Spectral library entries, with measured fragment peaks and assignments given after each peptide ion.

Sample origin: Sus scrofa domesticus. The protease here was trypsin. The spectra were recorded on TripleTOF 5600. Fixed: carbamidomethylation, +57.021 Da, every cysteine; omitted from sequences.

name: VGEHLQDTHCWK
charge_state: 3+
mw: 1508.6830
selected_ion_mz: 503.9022
mass_to_charge: [110.070,129.102,133.041,147.113,157.096,210.024,211.117,212.103,239.118,251.150,267.112,272.174,281.047,282.050,286.140,306.120,319.124,324.128,333.193,359.210,366.169,389.248,395.198,409.224,416.038,423.195,437.212,445.870,468.238,470.874,482.254,490.304,493.223,495.244,536.284,543.743,544.247,565.268,595.279,604.340,608.371,612.784,613.274,630.275,630.277,632.760,642.245,664.349,671.248,677.302,680.299,689.262,731.335,747.323,763.340,763.414,779.367,802.343,846.358,860.385,862.417,880.406,918.409,956.428,957.395,958.374,961.448,974.409,975.461,1069.472,1078.477,1087.505,1224.556,1264.514,1392.614,1404.808,1410.625,1420.323,1491.679]
intensity: [18.0,11.8,6.1,9.3,4.6,7.4,4.6,5.1,8.9,12.0,7.7,7.3,9.2,24.0,9.2,12.2,10.5,29.6,14.4,7.7,45.1,9.3,15.3,9.3,13.8,13.8,21.5,9.0,9.2,16.9,68.5,10.7,74.1,17.6,13.8,7.7,22.8,9.3,9.2,20.0,7.7,41.3,10.5,28.4,17.9,7.7,10.7,10.7,10.8,12.2,15.4,7.7,7.7,12.0,6.2,7.7,57.1,6.1,21.2,7.3,9.2,20.0,4.6,4.6,18.2,3.1,3.1,22.7,4.6,3.1,4.7,23.4,6.1,3.1,15.3,1.5,100.0,1.6,15.1]
ion: ["imm H","a2",null,"y1","b2",null,null,"b4++",null,"int(HL)",null,null,null,null,"b3","int(GEH-H2O)",null,"int(GEH)","y2",null,"y5++",null,null,null,null,"b4","int(GEHL)",null,null,null,null,null,"y3",null,"b5",null,"y8++",null,null,null,null,"y9++",null,null,"y4",null,null,"b6",null,"y10++",null,null,"y5",null,null,null,"b7",null,"y6",null,"b8-H2O","b8",null,null,"y7-NH3",null,null,"y7",null,"y8-H2O",null,"y8","y9",null,"y11-H2O",null,"y11",null,null]
Match confidence: 0.99

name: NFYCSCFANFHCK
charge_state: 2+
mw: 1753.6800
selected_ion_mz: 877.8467
mass_to_charge: [120.079,129.104,130.065,136.074,173.129,175.086,175.121,178.057,217.096,234.122,244.123,245.094,262.117,296.111,307.141,324.105,349.120,366.135,390.094,399.186,407.176,408.151,425.184,444.202,445.177,541.261,563.205,585.202,591.185,591.269,617.284,668.272,705.291,705.341,710.269,747.292,759.434,763.364,764.380,776.347,864.358,869.416,923.440,979.516,1007.346,1024.397,1033.368,1034.450,1050.405,1066.436,1083.457,1094.523,1151.561,1170.488,1205.550,1216.578,1266.589,1290.633,1312.474,1313.498,1330.514,1331.496,1347.492,1349.542,1448.550,1449.520,1451.556,1459.545,1464.692,1467.599,1475.615,1476.553,1481.708,1488.602,1493.571,1493.785,1494.739,1495.446]
intensity: [30.2,5.6,5.6,13.9,5.6,16.7,5.6,8.3,13.9,64.7,8.3,8.3,36.2,13.9,43.9,11.1,8.3,11.1,13.9,11.1,13.9,16.7,38.6,55.2,11.3,8.3,11.1,8.3,8.5,19.5,8.4,8.3,13.9,13.9,11.1,33.4,27.4,11.1,9.4,28.0,11.1,13.9,27.8,38.5,8.3,11.1,11.3,8.3,8.3,11.1,38.5,11.1,27.8,85.1,19.5,8.4,25.5,8.3,11.1,13.9,100.0,14.1,5.6,5.6,5.6,5.6,5.6,2.8,2.8,2.8,8.3,2.8,2.8,2.8,81.8,2.8,2.8,3.0]
ion: ["imm F",null,null,"imm Y",null,null,null,null,null,"a2",null,"b2-NH3","b2",null,"y2",null,null,null,null,null,"b3-H2O","b3-NH3","b3","y3",null,null,null,"b4",null,"y4",null,null,null,null,null,"y11++",null,null,null,"y6",null,null,null,null,null,null,"b8-NH3",null,null,"y8-NH3","y8",null,null,"y9",null,null,null,null,null,"y10-NH3","y10",null,null,null,"b11",null,null,null,null,null,null,"y11-NH3",null,null,"y11",null,null,null]
Match confidence: 0.99

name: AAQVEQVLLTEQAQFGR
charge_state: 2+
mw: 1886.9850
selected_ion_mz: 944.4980
mass_to_charge: [133.042,136.077,200.105,204.083,207.111,212.104,226.153,254.140,258.103,271.142,325.183,339.168,343.204,370.209,386.168,411.153,436.211,440.241,457.164,499.252,507.273,516.260,535.301,554.296,578.304,581.311,584.300,627.305,653.265,681.362,682.319,695.346,706.371,709.337,726.378,795.466,815.335,835.404,839.432,849.379,852.452,898.323,935.514,935.983,936.460,937.436,949.812,952.544,992.425,1049.544,1053.580,1095.401,1096.516,1124.552,1162.623,1163.589,1163.643,1206.301,1241.570,1255.635,1261.684,1262.709,1274.583,1317.614,1372.670,1381.729,1389.750,1483.735,1496.693]
intensity: [8.1,8.1,8.1,8.1,8.1,8.1,8.1,8.1,8.1,47.6,8.1,12.2,8.1,8.1,8.1,11.0,8.1,8.1,8.1,16.2,8.1,8.1,8.1,8.1,24.4,8.1,8.1,28.4,8.1,8.1,12.2,8.1,36.5,8.1,20.3,8.1,8.1,28.7,12.2,8.1,8.1,8.1,8.1,8.1,100.0,12.2,8.1,20.9,8.1,90.2,8.1,8.1,8.1,8.1,97.0,12.2,8.1,8.1,8.1,8.1,84.1,16.2,8.1,8.1,4.1,8.1,56.2,8.1,4.3]
ion: [null,null,"int(AQ)",null,null,null,null,null,null,"b3",null,null,null,"b4",null,null,null,null,null,"b5","y4","y9-H2O++",null,null,"y5",null,null,"b6",null,null,null,null,"y6",null,"b7",null,null,"y7",null,null,null,null,"b9-NH3","precursor-NH3++","y8",null,null,"b9",null,"y9","b10",null,null,null,"y10",null,null,null,null,null,"y11",null,null,null,null,"b13","y12",null,null]
Match confidence: 0.99